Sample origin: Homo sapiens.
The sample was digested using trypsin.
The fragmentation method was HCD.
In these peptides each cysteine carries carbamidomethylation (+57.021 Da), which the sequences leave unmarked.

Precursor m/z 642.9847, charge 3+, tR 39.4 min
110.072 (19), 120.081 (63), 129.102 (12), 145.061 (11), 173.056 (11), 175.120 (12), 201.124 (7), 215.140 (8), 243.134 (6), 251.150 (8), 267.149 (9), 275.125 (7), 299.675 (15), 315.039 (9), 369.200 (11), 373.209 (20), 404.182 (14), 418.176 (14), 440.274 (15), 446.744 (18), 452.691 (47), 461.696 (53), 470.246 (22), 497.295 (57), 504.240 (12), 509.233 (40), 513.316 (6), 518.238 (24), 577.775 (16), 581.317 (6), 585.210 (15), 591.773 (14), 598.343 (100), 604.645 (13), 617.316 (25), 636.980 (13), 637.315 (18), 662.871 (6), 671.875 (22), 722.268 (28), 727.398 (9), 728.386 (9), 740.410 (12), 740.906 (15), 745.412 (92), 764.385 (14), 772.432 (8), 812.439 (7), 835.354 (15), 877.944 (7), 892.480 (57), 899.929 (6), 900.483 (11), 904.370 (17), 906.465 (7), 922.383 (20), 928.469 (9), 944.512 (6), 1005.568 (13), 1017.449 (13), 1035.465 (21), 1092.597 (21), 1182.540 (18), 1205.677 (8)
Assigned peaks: y3 +HRK 440.274, y4 +G 497.295, y5 +T 598.343, y5++ 299.675, y6 +F 745.412, y6++ 373.209, y7 +F 892.480, y7++ 446.744, y8 +L 1005.568, y9 +S 1092.597, y10 +L 1205.677, y11++ +H 671.875, y12++ +H 740.410, y15++ +GSM 877.944, y16++ +G 906.465, y16+++ 604.645, b2 +N(deam)G 173.056, b6 585.210, b7 +H 722.268, b8 +L 835.354, b8++ 418.176, b9 +S 922.383, b9++ 461.696, b10 +L 1035.465, b10++ 518.238, b11 +F 1182.540, b11++ 591.773, y1-H2O 129.102, y5-NH3 581.317, y6-H2O 727.398, y6-NH3 728.386, y11-H2O++ 662.871, b9-H2O 904.370, b9-H2O++ 452.691, b10-H2O 1017.449, b10-H2O++ 509.233, a2 145.061, prec-H2O+++ 636.980, prec-NH3+++ 637.315, LS internal 201.124, HL internal 251.150, HH internal 275.125, immonium H 110.072, immonium F 120.081, y12++ 13C 740.906
Candidate: N(deam)GGSMHHLSLFFTGHRK
P(correct): 0.99
Mods: deamidation on N1 | Elemental formula: C85H127N27O23S | Intensity explained: 83% | Protein: Regulator of G-protein signaling 3 (RGS3, P49796) | Position in protein: 989-1005 | Organism: Homo sapiens | Neutral mass: 1925.932 Da